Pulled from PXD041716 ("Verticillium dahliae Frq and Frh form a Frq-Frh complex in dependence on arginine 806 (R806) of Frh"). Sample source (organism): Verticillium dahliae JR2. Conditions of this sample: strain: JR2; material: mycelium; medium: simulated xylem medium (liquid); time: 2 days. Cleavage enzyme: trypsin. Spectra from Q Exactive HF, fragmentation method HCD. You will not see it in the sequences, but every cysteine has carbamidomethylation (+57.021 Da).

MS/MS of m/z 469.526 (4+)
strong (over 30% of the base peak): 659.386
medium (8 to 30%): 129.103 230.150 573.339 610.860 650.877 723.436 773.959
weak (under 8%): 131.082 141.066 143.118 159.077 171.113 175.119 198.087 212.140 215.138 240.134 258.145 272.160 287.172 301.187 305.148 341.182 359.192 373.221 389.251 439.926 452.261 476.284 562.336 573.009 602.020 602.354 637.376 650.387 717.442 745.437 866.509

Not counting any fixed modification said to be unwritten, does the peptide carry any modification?
No.

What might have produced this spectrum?
ASGLTKPPTRPPVPSTIR
Confidence: 99%
Not ruled out: n/a

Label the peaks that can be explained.
y1 175.119, y3 389.251, y4 476.284, y5 573.339, y5++ 287.172, y8 866.509, y10++ 562.336, y11++ 610.860, y12++ 659.386, y12+++ 439.926, y13++ 723.436, y14++ 773.959, y16+++ 573.009, y17+++ 602.020, b2 159.077, y12-H2O++ 650.387, y12-NH3++ 650.877, b2-H2O 141.066, b3-H2O 198.087, a2 131.082, internal GL-CO 143.118, internal GL 171.113, internal TK-H2O 212.140, internal LT 215.138, internal TK 230.150, internal SGL-H2O 240.134, internal SGL 258.145, internal GLT 272.160, internal SGLT 359.192, internal PPTR 452.261, y17+++ M+1 602.354

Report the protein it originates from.
Viral A-type inclusion protein repeat domain-containing protein (BJF96_g9409, A0AA44W9C7), residues 80 to 97; it is shared, with other genes numbering 1.

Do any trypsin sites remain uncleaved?
No missed sites.

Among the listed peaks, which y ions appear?
y1, y3, y4, y5, y8, y10, y11, y12, y13, y14, y16 and y17.

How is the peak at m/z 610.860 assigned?
m/z 610.860: y11++, the last 11 residues (PTRPPVPSTIR), charge 2+.